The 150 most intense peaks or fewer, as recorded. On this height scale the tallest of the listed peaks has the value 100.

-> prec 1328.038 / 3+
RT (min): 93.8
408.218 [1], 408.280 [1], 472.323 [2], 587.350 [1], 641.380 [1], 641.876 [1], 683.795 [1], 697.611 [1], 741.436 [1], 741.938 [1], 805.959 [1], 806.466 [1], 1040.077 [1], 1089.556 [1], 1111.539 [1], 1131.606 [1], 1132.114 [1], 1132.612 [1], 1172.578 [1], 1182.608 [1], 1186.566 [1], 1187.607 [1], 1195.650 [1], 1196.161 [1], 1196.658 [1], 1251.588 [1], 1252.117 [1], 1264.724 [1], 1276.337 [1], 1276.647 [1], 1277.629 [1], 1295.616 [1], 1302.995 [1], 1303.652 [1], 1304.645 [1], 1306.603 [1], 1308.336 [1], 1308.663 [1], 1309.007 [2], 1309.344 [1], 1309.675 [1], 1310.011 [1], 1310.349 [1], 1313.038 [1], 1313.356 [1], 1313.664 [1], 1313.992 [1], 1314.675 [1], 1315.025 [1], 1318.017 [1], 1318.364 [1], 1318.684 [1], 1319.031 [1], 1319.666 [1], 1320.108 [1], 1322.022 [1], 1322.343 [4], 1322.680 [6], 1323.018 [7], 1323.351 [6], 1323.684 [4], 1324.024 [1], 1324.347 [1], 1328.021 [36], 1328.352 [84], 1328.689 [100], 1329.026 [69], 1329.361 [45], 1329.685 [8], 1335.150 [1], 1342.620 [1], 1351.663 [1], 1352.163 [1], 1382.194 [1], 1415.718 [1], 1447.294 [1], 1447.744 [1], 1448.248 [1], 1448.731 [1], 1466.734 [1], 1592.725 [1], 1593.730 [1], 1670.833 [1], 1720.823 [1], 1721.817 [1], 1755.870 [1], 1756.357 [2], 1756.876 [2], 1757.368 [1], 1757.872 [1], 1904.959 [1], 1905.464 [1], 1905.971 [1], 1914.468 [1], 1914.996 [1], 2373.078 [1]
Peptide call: RELLMGIFEMGWEKPSPIQEESIPIALSGRDILAR
Probability correct: 90%
Theoretical neutral mass: 3981.0856 Da | Explained intensity: 79% | Protein match: Probable ATP-dependent RNA helicase DDX6 (Ddx6, P54823) | Measured neutral mass: 3981.092 Da | Order taken from the database: R1-E9, M10-G11, W12-E13, P15-S16, P17-E20, S22-I23, P24-R30, I32-R35
Fragment matches:
* 472.323 = y4
* 587.350 = y5
* 641.380 = y12^2
* 741.436 = y14^2
* 805.959 = y15^2
* 1131.606 = y21^2
* 1195.650 = y22^2
* 1447.294 = y26^2
* 1089.556 = b9
* 1277.629 = b11
* 1592.725 = b13
* 1720.823 = b14
* 1904.959 = b16
* 1186.566 = b20^2
* 1755.870 = b31^2
* 1264.724 = y12-17
* 1447.744 = b25-17^2
* 1322.022 = parent-18^3
* 1322.343 = parent-17^3
* 1328.021 = parent^3
* 641.876 = y12^2 13C
* 741.938 = y14^2 13C
* 806.466 = y15^2 13C
* 1132.114 = y21^2 13C
* 1132.612 = y21^2 13C2
* 1196.161 = y22^2 13C
* 1196.658 = y22^2 13C2
* 1322.680 = parent-17^3 13C
* 1323.018 = parent-17^3 13C2
* 1323.351 = parent-17^3 13C3
* 1328.352 = parent^3 13C
* 1328.689 = parent^3 13C2
* 1329.026 = parent^3 13C3
* 1448.248 = b25-17^2 13C
* 1593.730 = b13 13C
* 1721.817 = b14 13C
* 1756.357 = b31^2 13C
* 1905.971 = b16 13C

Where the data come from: Sample origin: Mus musculus. Conditions of this sample: strain: NRAS-mutated mouse melanoma cells; material: cultured melanoma cells; medium: HAM F-12 with 10% fetal bovine serum; extract: anti-ARAF immunoprecipitation, on-bead tryptic digest. The digesting enzyme was trypsin. The measurements used Q Exactive HF-X as the mass spectrometer and HCD for fragmentation.